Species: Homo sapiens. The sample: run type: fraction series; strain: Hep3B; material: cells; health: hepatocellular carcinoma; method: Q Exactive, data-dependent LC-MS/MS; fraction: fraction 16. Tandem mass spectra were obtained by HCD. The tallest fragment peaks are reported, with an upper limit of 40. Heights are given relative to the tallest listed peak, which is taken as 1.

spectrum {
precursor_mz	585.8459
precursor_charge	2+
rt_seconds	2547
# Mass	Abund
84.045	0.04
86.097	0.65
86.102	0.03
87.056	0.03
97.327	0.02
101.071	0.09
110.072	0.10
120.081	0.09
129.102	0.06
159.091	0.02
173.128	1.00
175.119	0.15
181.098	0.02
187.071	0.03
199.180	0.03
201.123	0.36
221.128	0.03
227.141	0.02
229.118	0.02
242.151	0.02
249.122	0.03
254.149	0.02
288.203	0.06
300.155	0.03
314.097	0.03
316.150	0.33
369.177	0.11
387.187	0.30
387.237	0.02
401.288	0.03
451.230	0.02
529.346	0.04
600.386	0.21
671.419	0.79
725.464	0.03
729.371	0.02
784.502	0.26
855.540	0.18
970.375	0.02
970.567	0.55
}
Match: SIDAIAAQLLR
Estimated probability: 99%
PTMs: none; Elemental formula: C51H91N15O16; Precursor error: +0.4 ppm; Matched intensity: 89%; Bonds covered: 9 of 10; From protein: RAB11-binding protein RELCH (RELCH, Q9P260); Position in protein: 93-103; Observed mass: 1169.677 Da; Residues whose order the peaks leave open: S1-I2
Ion assignments:
173.128	a2
671.419	y6
86.097	Imm-L/I
970.567	y9
201.123	b2
316.150	b3
387.187	b4
784.502	y7
600.386	y5
855.540	y8
175.119	y1
369.177	b4-H2O
101.071	Imm-Q
288.203	y2
529.346	y4
84.045	Imm-Q-NH3
300.155	int(IDA)
187.071	int(DA)
401.288	y3
229.118	int(ID)
242.151	int(QL)